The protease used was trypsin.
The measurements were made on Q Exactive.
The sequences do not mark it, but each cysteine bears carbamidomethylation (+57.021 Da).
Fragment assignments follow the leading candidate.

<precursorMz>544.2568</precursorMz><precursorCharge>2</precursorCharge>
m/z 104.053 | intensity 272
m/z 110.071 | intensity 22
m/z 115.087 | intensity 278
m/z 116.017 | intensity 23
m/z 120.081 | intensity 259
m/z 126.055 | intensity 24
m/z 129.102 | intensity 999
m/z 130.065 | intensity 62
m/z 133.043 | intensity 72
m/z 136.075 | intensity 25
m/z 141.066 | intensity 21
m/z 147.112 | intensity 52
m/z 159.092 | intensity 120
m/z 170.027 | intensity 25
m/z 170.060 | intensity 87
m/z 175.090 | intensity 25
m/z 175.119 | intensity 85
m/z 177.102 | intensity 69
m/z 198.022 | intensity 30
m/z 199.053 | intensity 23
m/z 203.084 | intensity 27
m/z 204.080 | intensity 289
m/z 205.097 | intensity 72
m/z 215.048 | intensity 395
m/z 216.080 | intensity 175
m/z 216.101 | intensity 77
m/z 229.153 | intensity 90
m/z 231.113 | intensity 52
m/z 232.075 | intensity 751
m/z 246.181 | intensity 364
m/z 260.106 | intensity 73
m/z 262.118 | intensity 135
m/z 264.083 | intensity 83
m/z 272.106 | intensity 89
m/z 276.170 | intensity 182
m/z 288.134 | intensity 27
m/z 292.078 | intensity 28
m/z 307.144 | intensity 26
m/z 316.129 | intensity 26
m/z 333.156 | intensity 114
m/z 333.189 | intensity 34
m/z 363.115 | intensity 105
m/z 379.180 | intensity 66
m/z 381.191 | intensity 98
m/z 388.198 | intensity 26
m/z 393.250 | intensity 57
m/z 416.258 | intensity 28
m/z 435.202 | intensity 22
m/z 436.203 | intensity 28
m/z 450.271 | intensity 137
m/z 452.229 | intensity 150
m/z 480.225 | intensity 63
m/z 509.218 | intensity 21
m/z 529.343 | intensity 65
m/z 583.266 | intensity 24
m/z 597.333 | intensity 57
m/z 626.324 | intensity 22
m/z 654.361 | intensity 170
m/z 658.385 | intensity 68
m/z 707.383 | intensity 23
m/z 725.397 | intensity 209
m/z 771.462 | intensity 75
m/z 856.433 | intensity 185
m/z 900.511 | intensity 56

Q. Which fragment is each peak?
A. 246.18 -> y2 +KV | 393.25 -> y3 +F | 450.27 -> y4 +G | 597.33 -> y5 +F | 654.36 -> y6 +G | 725.40 -> y7 +A | 856.43 -> y8 +M | 232.08 -> b2 +AC | 363.12 -> b3 +M | 229.15 -> y2-NH3 | 204.08 -> a2 | 260.11 -> int(MAG) | 262.12 -> int(GFG) | 333.16 -> int(AGFG) | 333.19 -> int(GFK) | 104.05 -> imm. M | 120.08 -> imm. F | 133.04 -> imm. C(cam)

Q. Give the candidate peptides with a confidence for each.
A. ACMAGFGFKV
Estimated confidence: very strong

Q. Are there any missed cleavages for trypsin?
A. 1, namely after K9.

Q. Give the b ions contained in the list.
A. b2 and b3.

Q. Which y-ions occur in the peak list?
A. y2, y3, y4, y5, y6, y7 and y8.

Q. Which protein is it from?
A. Cytochrome c oxidase copper chaperone Cox17 (NCU02530, Q7SHT3), residues 69 to 78.